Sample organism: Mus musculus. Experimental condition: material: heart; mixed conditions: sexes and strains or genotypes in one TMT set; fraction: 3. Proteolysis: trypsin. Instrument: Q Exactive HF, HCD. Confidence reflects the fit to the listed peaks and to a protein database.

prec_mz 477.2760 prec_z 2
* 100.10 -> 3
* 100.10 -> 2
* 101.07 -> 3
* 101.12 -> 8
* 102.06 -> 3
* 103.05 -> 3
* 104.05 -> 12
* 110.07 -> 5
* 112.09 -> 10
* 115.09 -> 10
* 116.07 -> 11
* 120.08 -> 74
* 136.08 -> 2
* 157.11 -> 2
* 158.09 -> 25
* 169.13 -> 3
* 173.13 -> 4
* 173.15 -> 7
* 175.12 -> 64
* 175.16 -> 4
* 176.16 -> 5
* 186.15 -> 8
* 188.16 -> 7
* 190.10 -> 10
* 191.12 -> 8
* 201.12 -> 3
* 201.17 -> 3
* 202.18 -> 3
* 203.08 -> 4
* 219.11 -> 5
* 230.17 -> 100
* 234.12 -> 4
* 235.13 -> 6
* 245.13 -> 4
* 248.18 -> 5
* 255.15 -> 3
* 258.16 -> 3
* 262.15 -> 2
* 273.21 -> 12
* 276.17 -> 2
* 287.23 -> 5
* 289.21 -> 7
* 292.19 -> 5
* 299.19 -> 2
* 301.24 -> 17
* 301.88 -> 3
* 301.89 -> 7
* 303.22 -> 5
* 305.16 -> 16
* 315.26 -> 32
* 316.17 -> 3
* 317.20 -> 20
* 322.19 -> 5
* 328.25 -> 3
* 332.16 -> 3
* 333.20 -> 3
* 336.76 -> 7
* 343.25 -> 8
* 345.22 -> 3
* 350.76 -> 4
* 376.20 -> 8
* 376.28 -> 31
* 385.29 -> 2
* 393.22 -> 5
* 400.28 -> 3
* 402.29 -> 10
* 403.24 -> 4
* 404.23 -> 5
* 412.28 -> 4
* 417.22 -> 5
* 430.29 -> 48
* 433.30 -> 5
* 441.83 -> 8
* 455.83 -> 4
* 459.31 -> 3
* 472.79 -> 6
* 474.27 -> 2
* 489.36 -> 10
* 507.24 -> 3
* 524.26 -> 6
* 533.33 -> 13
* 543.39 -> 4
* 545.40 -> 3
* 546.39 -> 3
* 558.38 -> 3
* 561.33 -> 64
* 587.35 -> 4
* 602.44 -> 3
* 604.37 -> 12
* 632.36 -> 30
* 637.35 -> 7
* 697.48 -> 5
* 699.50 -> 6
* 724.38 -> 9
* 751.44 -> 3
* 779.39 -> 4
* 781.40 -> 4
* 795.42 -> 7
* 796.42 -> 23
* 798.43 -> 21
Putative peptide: RRFTAFR (favoured)
Peaks accounted for:
112.09	immonium R-NH3
120.08	immonium F
157.11	y1-H2O
158.09	y1-NH3
175.12	y1
305.16	y2-NH3
322.19	y2
376.20	y3-NH3
393.22	y3
533.33	a4
561.33	b4
604.37	a5
632.36	b5